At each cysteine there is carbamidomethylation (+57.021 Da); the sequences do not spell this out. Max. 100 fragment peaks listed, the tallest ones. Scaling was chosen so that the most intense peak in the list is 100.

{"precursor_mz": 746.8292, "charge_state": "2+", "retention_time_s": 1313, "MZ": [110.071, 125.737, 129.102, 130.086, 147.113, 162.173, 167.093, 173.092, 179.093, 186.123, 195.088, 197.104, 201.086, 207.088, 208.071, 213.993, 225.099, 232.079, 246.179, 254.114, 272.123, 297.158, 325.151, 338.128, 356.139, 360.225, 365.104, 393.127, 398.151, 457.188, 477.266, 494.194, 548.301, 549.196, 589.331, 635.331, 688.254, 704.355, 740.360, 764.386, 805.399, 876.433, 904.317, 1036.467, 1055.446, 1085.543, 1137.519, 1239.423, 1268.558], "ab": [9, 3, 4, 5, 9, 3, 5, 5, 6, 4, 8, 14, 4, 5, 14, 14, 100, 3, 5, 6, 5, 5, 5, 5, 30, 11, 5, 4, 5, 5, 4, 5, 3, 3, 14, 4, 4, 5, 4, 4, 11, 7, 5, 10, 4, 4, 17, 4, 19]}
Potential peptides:
1. SHMTCATDTQNVK (confident, 99%)
Modified residues: only the fixed ones
Molecular formula: C58H97N19O23S2
Bond coverage: 10 of 12
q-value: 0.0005
Measured neutral mass: 1491.644 Da
Termini: one end was not made by the enzyme
Residues whose order the peaks leave open: S1-H2, T9-Q10
Ions assigned:
147.11	y1
246.18	y2
360.23	y3
589.33	y5
704.36	y6
805.40	y7
876.43	y8
1036.47	y9
1137.52	y10
1268.56	y11
225.10	b2
356.14	b3
457.19	b4
688.25	b6
904.32	b8
129.10	y1-H2O
130.09	y1-NH3
207.09	b2-H2O
338.13	b3-H2O
494.19	b9-H2O++
197.10	a2
173.09	int AT
393.13	int MTC
110.07	imm H

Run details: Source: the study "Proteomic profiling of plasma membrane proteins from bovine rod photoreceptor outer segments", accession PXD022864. Species in the dataset: Bos taurus and Mus musculus. Sample details: material: retina serial section; section number: 2. The digestion used trypsin. Acquired on Q Exactive HF with HCD.